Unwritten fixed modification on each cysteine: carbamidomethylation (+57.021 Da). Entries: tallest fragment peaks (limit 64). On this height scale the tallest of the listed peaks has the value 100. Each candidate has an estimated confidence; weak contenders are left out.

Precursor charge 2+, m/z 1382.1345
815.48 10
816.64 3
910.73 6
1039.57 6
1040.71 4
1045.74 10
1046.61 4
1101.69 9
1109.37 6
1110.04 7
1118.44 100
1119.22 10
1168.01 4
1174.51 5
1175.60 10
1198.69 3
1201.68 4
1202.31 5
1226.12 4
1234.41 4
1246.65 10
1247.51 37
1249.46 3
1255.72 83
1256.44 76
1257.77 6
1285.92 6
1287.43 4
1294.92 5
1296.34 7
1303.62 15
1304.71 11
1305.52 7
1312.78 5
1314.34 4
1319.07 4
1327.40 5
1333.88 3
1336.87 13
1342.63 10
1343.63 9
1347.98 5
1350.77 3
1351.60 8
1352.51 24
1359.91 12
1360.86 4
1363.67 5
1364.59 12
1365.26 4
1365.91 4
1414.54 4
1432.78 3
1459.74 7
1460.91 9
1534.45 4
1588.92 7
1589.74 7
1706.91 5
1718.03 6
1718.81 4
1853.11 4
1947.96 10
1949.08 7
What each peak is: {"y7": 815.48, "y9": 1045.74, "y11": 1303.62, "y12": 1432.78, "y15": 1853.11, "y18++": 1118.44, "y19++": 1175.60, "y20++": 1255.72, "b7": 910.73, "b8": 1039.57, "b11": 1459.74, "b12": 1588.92, "b15": 1947.96, "y14-NH3": 1706.91, "y20-H2O++": 1246.65, "b10-H2O": 1312.78, "y7 M+1": 816.64, "b8 M+1": 1040.71, "y9 M+1": 1046.61, "y11 M+1": 1304.71, "b12 M+1": 1589.74, "b15 M+1": 1949.08}
Call: HDCDLLREQYEEETEAKAELQR at M+1
Estimated probability: 80%
Other contenders: HDCDLLREQ[Deamidated]YEEETEAKAELQR [5%]
Either deamidation, or the instrument picked a heavier isotope.
Protein match: Myosin-7 (Myh7, Q91Z83)
Protein positions: 1338-1359
Observed mass: 2762.254 Da (M+1 peak)

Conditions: Sample: Mus musculus. Proteolytic enzyme: trypsin. Instrument: LTQ Orbitrap Elite; fragmentation: CID. Expect fragment mass errors of up to 0.5 m/z.